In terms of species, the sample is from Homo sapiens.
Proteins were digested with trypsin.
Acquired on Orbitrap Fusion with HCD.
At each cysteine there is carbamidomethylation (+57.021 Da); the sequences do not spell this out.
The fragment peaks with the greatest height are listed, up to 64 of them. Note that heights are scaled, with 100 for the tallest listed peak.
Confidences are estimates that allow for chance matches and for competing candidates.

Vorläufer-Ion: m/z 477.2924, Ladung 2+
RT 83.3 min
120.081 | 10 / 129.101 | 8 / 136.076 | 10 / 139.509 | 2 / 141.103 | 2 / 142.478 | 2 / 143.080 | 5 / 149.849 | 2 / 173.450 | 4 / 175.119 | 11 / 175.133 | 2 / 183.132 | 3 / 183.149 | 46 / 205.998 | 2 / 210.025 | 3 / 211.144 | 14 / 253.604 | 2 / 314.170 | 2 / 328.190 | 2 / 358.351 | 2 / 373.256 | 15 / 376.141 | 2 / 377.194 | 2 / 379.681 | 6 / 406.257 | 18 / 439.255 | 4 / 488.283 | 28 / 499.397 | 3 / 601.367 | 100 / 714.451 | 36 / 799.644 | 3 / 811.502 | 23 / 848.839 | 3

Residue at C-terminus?
Residue: arginine (R).

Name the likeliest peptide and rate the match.
AAPIIDVVR (prob. 99%)

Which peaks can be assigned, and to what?
175.119 = y1+, 373.256 = y3+, 488.283 = y4+, 601.367 = y5+, 714.451 = y6+, 811.502 = y7+, 406.257 = y7++, 143.080 = b2+, 183.149 = int PI-CO, 211.144 = int PI, 314.170 = int DVV, 439.255 = int PIID